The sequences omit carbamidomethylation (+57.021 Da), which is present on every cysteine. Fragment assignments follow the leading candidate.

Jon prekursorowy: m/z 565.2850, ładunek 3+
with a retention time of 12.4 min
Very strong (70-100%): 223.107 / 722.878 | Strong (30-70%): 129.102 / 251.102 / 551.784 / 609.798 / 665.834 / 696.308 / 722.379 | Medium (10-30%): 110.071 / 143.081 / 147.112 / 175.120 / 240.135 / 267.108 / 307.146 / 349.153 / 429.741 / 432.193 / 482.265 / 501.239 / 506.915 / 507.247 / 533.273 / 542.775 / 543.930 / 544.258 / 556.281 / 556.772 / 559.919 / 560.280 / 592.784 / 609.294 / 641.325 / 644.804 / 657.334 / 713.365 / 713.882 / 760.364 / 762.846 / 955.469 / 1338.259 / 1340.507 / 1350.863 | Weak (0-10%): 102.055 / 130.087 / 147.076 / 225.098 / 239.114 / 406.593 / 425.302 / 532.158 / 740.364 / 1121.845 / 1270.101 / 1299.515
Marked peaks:
* 147.112 = y1 +K
* 551.784 = y9^2
* 609.294 = y10^2 +D
* 665.834 = y11^2 +I
* 722.379 = y12^2 +L
* 251.102 = b2 +SY
* 129.102 = y1-H2O
* 130.087 = y1-NH3
* 542.775 = y9-H2O^2
* 657.334 = y11-NH3^2
* 713.365 = y12-H2O^2
* 223.107 = a2
* 102.055 = E immonium
* 110.071 = H immonium
* 609.798 = y10^2 M+1
* 722.878 = y12^2 M+1
Candidate peptides:
1. SYLIDHHRTHTGEK [strong, 90%]
Chemical formula: C73H112N24O23; Calculated mass: 1692.8332 Da; Mass error: -0.0 ppm; Cleavages seen: 5 of 13; Measured neutral mass: 1692.833 Da; Order not fixed by the main ion series: S1-Y2, H6-E13

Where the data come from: Fragmentation type: HCD. The peptides are synthetic standards.